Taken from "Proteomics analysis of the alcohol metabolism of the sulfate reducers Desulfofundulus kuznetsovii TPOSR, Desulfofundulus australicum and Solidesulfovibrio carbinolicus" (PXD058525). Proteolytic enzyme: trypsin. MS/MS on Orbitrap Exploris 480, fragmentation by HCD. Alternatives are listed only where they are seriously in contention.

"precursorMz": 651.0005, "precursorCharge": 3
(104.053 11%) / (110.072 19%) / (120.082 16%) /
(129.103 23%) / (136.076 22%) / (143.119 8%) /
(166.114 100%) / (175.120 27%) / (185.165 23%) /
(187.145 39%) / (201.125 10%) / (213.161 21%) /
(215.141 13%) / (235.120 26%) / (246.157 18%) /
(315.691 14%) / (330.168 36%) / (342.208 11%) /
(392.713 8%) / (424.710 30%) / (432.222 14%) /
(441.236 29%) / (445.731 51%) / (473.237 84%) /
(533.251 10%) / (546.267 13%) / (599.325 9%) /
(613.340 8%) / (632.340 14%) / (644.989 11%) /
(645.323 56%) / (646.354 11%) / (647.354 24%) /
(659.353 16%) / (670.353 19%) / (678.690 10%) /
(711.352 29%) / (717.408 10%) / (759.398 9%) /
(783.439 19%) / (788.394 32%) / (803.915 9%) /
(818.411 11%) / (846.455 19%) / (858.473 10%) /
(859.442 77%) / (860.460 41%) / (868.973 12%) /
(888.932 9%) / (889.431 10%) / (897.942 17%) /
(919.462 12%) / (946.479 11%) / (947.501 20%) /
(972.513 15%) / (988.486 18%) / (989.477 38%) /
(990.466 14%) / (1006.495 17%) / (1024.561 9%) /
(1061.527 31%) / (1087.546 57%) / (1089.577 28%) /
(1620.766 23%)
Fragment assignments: 175.120 (y1+ +R) | 166.114 (y2++ +R) | 315.691 (y5++ +AID) | 445.731 (y7++ +ME) | 897.942 (y15++) | 599.325 (b5+) | 670.353 (b6+ +A) | 783.439 (b7+ +L) | 1061.527 (b9+ +YD) | 1620.766 (b14+) | 888.932 (b15++ +R) | 613.340 (y5-NH3+) | 889.431 (y15-NH3++) | 644.989 (p-H2O+++) | 645.323 (p-NH3+++) | 104.053 (imm(M)) | 136.076 (imm(Y))
Top hit: REEALALYDMEAIDRR
Match probability: 0.99
Other candidates: -
Mods: none
Precursor mass error: +8.6 ppm
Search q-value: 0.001
From protein: Phage portal protein (C3Y92_18270, A0A4P6HQL3)
Measured neutral mass: 1949.980 Da
Residues whose order the peaks leave open: E2-L5, Y8-D9, M10-E11, A12-D14